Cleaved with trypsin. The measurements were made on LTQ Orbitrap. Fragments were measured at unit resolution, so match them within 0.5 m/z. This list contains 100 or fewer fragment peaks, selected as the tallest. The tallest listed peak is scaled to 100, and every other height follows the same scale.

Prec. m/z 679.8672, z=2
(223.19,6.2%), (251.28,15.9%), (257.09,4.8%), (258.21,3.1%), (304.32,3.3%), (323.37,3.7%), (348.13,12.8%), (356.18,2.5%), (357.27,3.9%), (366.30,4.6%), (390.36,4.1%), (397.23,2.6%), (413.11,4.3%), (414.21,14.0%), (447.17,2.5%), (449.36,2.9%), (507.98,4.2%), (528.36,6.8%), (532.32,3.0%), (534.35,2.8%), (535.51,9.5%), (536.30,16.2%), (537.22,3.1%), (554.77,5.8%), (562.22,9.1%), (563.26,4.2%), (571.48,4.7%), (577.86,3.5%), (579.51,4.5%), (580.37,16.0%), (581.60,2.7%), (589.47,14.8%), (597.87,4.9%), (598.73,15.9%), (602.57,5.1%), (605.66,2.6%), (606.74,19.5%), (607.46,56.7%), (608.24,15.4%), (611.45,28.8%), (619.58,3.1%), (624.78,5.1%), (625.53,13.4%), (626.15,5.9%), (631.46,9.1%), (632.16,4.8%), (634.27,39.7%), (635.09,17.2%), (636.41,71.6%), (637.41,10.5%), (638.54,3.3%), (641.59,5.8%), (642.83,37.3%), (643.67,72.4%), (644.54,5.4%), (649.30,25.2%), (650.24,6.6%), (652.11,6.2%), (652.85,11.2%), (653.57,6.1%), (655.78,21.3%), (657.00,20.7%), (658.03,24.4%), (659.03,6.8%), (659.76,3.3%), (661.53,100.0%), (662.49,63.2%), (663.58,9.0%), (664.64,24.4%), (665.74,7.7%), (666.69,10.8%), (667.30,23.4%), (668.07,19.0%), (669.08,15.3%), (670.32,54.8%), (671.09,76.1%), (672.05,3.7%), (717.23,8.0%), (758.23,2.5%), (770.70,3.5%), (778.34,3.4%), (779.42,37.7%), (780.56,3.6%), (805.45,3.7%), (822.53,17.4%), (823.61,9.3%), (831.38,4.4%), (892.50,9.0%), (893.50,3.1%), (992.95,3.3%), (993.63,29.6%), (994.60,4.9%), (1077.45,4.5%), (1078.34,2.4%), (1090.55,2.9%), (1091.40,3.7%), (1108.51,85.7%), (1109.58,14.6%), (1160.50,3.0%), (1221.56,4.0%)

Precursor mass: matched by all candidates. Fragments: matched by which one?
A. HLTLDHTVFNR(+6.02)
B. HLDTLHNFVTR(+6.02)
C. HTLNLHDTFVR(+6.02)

Option B. Count the b and y ions that match: 12 for A, 18 for B and 11 for C.

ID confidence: 99%
What each peak is: y9 (1108.51), parent-H2O^2 (671.09), y6 (779.42), y8 (993.63), y10^2 (611.45), b5 (580.37), b2 (251.28), y9 M+1 (1109.58), b3-H2O (348.13), b5-H2O (562.22), y7 (892.50), y4 (528.36), a2 (223.19), y8 M+1 (994.60), b3 (366.30), b9 (1077.45), b7 (831.38), b5-H2O M+1 (563.26), y6 M+1 (780.56), y7 M+1 (893.50), b4-H2O (449.36), y9-H2O (1090.55), b9 M+1 (1078.34)